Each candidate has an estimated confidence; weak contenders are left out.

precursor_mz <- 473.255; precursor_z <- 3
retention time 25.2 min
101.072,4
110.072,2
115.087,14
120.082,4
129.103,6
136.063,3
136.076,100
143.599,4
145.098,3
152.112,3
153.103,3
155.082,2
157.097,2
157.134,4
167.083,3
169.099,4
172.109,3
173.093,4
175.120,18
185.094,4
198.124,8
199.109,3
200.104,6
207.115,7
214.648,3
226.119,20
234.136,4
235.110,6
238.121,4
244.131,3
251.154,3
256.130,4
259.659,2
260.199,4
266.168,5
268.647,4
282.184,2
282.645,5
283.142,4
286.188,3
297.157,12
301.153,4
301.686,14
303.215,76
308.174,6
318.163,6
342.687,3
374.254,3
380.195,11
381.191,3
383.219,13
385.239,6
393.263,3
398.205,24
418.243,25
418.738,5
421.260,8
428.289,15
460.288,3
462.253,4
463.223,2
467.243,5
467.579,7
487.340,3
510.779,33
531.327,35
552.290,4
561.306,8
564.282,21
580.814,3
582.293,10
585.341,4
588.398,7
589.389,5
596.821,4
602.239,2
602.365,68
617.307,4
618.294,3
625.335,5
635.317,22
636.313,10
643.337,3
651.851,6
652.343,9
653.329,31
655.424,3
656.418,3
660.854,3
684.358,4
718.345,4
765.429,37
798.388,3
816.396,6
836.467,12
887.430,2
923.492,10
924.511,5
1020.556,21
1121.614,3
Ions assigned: 175.12 y1, 303.22 y2, 152.11 y2^2, 418.24 y3, 531.33 y4, 266.17 y4^2, 602.37 y5, 301.69 y5^2, 765.43 y6, 383.22 y6^2, 836.47 y7, 418.74 y7^2, 923.49 y8, 462.25 y8^2, 1020.56 y9, 510.78 y9^2, 561.31 y10^2, 596.82 y11^2, 660.85 y12^2, 226.12 b2, 297.16 b3, 398.21 b4, 582.29 b6, 653.33 b7, 816.40 b8, 887.43 b9, 286.19 y2-NH3, 143.60 y2-NH3^2, 585.34 y5-NH3, 651.85 y12-H2O^2, 652.34 y12-NH3^2, 380.20 b4-H2O, 564.28 b6-H2O, 635.32 b7-H2O, 798.39 b8-H2O, 198.12 a2, 625.34 a7, 467.58 prec-NH3^3, 145.10 int(AT-CO), 155.08 int(AT-H2O), 157.10 int(PS-CO), 167.08 int(PS-H2O), 172.11 int(QA-CO), 173.09 int(AT), 185.09 int(PS), 199.11 int(TP), 200.10 int(QA), 207.12 int(AY-CO), 235.11 int(AY), 238.12 int(PSA-H2O), 244.13 int(DK), 256.13 int(PSA), 283.14 int(QAT-H2O), 301.15 int(QAT), 463.22 int(YAID), 101.07 immonium Q, 136.08 immonium Y
Likeliest peptide: PQATPSAYAIDKR
P(correct): 99%
Monoisotopic mass: 1416.7361 Da
Intensity explained: 80%
Source protein: NADPH-dependent glutamate synthase beta chain (SAMN02745219_00786, A0A1M6CWT1)
Location: 144-156
Peptide ends: one end was not made by the enzyme
Stretches of unproven order: none

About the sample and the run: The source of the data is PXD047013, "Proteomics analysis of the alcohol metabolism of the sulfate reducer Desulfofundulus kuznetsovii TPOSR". organism=Desulfofundulus sp. TPOSR. Recorded for this sample: strain: TPOSR (DSM 110707); genome: GCF_011393055.1; material: cells; treatment: lactate (20 mM) as electron donor; time: mid-exponential phase. Digestion: trypsin. Peptides were fragmented with HCD and the spectra were recorded on Orbitrap Exploris 480.